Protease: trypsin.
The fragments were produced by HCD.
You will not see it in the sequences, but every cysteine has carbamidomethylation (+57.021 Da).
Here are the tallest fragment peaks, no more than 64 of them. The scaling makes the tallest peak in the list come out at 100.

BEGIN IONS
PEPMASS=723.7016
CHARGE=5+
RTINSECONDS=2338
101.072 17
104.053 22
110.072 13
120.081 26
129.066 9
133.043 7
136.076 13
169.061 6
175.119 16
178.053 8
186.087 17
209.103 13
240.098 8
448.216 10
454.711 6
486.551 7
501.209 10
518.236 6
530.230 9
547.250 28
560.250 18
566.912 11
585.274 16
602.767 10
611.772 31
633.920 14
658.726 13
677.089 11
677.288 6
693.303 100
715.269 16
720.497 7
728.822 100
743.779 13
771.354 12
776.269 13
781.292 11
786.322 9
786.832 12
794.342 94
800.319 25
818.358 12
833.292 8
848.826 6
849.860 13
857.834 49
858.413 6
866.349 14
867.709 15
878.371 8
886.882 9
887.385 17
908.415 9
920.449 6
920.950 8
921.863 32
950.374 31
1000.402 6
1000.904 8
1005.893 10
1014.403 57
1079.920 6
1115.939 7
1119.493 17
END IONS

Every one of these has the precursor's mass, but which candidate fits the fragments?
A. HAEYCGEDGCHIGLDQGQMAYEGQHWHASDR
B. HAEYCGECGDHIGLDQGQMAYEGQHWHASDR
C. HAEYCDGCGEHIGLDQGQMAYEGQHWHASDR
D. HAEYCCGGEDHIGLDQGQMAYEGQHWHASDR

Candidate C: HAEYCDGCGEHIGLDQGQMAYEGQHWHASDR. Looking at matched b and y ions, we get 24 for A, 24 for B, 26 for C and 24 for D.

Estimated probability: 0.99
Peak assignments: imm(Q) 101.072 | imm(M) 104.053 | imm(H) 110.072 | imm(C(cam)) 133.043 | imm(Y) 136.076 | y1 175.119 | int QG 186.087 | b2 209.103 | y4 448.216 | y7^2+ 454.711 | b4 501.209 | y9^2+ 547.250 | y5 585.274 | y10-H2O^2+ 602.767 | y10^2+ 611.772 | b17^3+ 633.920 | b11^2+ 658.726 | y11^2+ 693.303 | b12^2+ 715.269 | y12^2+ 728.822 | b13^2+ 743.779 | y6 771.354 | b6 776.269 | y13^2+ 794.342 | b14^2+ 800.319 | b7 833.292 | b15-H2O^2+ 848.826 | y14-NH3^2+ 849.860 | b15^2+ 857.834 | y15-NH3^2+ 878.371 | y15^2+ 886.882 | y15^2+ isotope 887.385 | y7 908.415 | b16^2+ 921.863 | b17^2+ 950.374 | b18-NH3^2+ 1005.893 | b18^2+ 1014.403 | b19^2+ 1079.920